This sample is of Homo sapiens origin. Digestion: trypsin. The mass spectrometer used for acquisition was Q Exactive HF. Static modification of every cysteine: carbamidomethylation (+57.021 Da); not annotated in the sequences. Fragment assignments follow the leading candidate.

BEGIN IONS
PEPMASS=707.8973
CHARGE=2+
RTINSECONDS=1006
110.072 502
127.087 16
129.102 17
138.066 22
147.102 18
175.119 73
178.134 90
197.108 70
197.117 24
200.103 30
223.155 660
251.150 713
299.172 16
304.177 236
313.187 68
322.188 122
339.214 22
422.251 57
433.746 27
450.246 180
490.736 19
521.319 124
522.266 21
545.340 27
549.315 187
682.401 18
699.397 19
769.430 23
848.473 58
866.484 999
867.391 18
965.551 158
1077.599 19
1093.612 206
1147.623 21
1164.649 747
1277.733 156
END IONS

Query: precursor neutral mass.
Neutral mass = 2 × (m/z − 1.00728) = 1413.780 Da.

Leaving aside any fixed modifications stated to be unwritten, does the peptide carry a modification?
Nope.

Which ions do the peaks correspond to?
175.119 is y1 +R; 545.340 is y5; 682.401 is y6 +H; 769.430 is y7 +S; 866.484 is y8 +P; 433.746 is y8²⁺; 965.551 is y9 +V; 1093.612 is y10 +Q; 1164.649 is y11 +A; 1277.733 is y12 +L; 251.150 is b2 +HL; 322.188 is b3 +A; 450.246 is b4 +Q; 549.315 is b5 +V; 848.473 is y8-H2O; 1147.623 is y11-NH3; 304.177 is b3-H2O; 223.155 is a2; 422.251 is a4; 521.319 is a5; 200.103 is int. AQ; 299.172 is int. AQV; 313.187 is int. LAQ; 522.266 is int. PSHTV; 110.072 is immonium H

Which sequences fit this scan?
- HLAQVPSHTVVAR (99%)